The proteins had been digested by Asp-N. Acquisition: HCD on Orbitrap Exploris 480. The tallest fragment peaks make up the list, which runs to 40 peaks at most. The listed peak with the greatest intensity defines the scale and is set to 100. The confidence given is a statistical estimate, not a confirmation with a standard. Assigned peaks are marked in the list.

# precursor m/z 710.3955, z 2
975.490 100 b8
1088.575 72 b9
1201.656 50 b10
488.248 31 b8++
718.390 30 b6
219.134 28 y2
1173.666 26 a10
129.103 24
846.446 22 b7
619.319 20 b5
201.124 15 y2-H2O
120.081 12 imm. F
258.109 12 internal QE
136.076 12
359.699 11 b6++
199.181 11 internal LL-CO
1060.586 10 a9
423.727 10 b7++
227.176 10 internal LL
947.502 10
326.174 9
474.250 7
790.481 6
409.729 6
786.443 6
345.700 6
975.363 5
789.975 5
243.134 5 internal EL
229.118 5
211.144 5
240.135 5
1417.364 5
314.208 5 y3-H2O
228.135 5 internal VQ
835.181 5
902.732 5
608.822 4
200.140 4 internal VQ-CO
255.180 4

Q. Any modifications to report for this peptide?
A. No, none to report.

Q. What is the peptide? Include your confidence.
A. DRSLFVQELLLS
Match confidence: near certain, 99%

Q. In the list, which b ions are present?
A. b5, b6, b7, b8, b9 and b10.

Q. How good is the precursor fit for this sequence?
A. The mass error is -0.3 ppm, as the calculated m/z is 710.3957.

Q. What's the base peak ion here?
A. m/z 975.490 is b8: the first 8 residues (DRSLFVQE), charge 1+.